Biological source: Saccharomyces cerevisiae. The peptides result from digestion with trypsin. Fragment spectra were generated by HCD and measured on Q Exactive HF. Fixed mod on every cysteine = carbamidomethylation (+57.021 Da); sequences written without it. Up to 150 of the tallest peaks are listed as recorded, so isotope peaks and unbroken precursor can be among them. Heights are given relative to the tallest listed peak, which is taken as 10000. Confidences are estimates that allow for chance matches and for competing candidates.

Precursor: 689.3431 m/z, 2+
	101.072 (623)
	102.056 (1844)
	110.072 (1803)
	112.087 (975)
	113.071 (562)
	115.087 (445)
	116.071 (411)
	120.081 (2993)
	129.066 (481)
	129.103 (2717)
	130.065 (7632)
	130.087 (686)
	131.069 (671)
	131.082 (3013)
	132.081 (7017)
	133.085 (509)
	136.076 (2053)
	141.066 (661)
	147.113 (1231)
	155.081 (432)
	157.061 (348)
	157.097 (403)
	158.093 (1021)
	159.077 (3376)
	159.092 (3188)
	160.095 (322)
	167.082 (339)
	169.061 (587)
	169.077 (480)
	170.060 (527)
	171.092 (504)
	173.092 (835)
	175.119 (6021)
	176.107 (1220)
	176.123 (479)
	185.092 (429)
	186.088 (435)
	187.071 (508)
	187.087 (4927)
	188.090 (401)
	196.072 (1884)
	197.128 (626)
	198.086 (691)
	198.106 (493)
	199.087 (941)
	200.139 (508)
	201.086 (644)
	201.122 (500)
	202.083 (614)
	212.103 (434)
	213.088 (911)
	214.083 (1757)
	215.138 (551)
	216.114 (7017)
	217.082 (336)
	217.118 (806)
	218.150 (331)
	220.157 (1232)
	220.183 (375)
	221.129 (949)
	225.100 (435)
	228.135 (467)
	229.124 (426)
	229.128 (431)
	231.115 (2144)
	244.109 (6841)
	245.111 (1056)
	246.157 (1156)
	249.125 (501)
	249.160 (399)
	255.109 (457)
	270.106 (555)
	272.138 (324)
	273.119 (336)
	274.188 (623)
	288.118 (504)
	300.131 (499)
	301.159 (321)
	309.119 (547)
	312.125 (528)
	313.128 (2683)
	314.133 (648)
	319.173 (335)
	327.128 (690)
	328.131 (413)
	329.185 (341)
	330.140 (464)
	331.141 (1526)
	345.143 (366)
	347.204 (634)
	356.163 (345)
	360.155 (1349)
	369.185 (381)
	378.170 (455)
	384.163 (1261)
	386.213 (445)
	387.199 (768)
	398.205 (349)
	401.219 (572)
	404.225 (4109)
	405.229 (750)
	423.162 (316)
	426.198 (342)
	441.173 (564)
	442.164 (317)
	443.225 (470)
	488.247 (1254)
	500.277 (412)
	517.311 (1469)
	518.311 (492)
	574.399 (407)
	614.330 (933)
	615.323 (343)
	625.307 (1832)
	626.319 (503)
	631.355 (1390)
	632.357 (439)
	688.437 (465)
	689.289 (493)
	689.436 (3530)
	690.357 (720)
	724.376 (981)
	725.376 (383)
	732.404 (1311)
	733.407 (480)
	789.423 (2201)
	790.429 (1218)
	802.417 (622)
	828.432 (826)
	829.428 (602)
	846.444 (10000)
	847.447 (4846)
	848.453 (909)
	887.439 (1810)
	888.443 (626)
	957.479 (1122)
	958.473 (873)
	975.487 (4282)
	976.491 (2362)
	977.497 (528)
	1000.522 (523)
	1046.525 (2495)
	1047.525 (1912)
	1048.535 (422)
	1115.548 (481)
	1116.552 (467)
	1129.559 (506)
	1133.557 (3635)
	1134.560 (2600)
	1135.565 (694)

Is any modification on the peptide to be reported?
No, there is none to report.

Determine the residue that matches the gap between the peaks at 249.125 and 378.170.
Difference 129.045, in line with glutamate (E) (residue mass 129.043).

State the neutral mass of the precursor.
1376.672 Da, i.e. (m/z − 1.00728) × 2.

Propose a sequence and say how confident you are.
FTEIYVHSPER
Confidence: 0.99

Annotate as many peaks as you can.
175.119 is y1, 401.219 is y3, 488.247 is y4, 625.307 is y5, 724.376 is y6, 887.439 is y7, 1000.522 is y8, 1129.559 is y9, 249.125 is b2, 378.170 is b3, 158.093 is y1-NH3, 231.115 is b2-H2O, 360.155 is b3-H2O, 221.129 is a2, 102.056 is imm(E), 110.072 is imm(H), 112.087 is imm(R-NH3), 120.081 is imm(F), 136.076 is imm(Y), 176.123 is y1 iso1, 725.376 is y6 iso1, 888.443 is y7 iso1

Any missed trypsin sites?
Zero missed sites.

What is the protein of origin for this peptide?
Midasin (MDN1, Q12019), residues 896 to 906.

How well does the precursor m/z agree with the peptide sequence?
The expected m/z is 689.3435, making the error -0.6 ppm.